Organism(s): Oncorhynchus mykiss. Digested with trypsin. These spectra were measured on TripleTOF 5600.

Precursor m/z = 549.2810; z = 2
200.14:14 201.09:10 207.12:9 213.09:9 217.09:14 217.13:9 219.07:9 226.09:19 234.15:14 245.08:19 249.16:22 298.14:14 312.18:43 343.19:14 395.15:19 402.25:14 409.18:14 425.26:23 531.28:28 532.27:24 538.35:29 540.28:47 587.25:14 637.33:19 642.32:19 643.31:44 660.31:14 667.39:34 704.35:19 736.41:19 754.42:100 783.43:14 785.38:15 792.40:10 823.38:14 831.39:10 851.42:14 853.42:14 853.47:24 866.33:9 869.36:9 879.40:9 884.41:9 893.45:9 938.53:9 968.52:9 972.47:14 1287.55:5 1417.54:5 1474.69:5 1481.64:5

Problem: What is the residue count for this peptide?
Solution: Residues: 9.

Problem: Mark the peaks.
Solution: y2 +HR = 312.18 | y3 +I = 425.26 | y4 +L = 538.35 | y5 +E = 667.39 | y6 +S = 754.42 | y7 +V = 853.47 | y8 +D = 968.52 | b2 +ED = 245.08 | y6-H2O = 736.41 | parent-H2O++ = 540.28

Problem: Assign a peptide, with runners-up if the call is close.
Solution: {"EDVSELIHR": "firm, 99%"}

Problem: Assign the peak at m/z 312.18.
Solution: m/z 312.18 = y2; the last 2 residues (HR), charge 1+.

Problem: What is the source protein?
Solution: Proteasome subunit beta (PSMB8(b), Q5FBT6), residues 253 to 261 (not unique: other genes encoding it, 3).